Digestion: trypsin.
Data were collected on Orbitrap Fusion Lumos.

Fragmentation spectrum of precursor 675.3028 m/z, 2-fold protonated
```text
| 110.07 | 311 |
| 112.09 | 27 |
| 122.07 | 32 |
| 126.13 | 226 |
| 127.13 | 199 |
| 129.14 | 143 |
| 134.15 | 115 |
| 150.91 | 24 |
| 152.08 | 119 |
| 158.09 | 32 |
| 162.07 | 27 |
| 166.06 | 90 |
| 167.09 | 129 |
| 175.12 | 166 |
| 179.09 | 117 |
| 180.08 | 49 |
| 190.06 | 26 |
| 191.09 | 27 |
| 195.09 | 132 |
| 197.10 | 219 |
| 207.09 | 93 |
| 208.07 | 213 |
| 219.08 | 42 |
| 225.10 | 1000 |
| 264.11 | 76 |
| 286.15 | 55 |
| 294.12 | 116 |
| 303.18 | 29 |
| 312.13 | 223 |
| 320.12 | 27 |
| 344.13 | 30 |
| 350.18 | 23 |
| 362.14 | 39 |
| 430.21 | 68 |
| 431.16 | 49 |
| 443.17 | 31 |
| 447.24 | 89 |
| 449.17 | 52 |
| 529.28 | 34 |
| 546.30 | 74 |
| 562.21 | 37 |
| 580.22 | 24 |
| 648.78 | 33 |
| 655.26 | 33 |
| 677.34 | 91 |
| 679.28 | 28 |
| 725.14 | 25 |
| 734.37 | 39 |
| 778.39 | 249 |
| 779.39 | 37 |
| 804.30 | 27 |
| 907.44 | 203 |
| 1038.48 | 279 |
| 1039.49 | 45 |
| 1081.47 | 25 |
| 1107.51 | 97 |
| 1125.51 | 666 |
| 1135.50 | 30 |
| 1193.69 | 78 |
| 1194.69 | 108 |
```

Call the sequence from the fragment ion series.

The neutral mass is 1348.591 Da for the 2+ precursor at m/z 675.3028.

The y series is read from the C-terminus and starts from water plus a proton (19.018):
y1 175.12: +156.10 = R
y2 303.18: +128.06 = Q
y4 447.24: +144.06 = a gap, perhaps G + S
y5 546.30: +99.06 = V
y6 677.34: +131.04 = M
y7 778.39: +101.05 = T
y8 907.44: +129.05 = E
y9 1038.48: +131.04 = M
y10 1125.51: +87.03 = S
Last y ion to whole peptide (MH+): 224.09 = a gap, perhaps H + S

b ions read from the N-terminal end; the starting point is a proton (1.007):
b2 225.10: +224.09 = a gap, perhaps H + S
b3 312.13: +87.03 = S
b4 443.17: +131.04 = M

These singly charged ions give only part of the sequence: [224.09]SMETMV[144.06]QR.

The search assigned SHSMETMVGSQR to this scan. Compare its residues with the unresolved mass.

SH accounts for the 224.09 gap (calc. 224.091).
GS accounts for the 144.06 gap (calc. 144.053).
Peptide mass: 1348.586 Da (calculated).

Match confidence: confident
Fragment assignments:
110.07 imm(H)
112.09 imm(R-NH3)
158.09 y1-NH3
175.12 y1
191.09 int. SM-CO
197.10 a2
207.09 b2-H2O
219.08 int. SM
225.10 b2
286.15 y2-NH3
294.12 b3-H2O
303.18 y2
312.13 b3
344.13 int. MET-H2O
362.14 int. MET
430.21 y4-NH3
443.17 b4
447.24 y4
529.28 y5-NH3
546.30 y5
655.26 b6-H2O
677.34 y6
778.39 y7
907.44 y8
1038.48 y9
1107.51 y10-H2O
1125.51 y10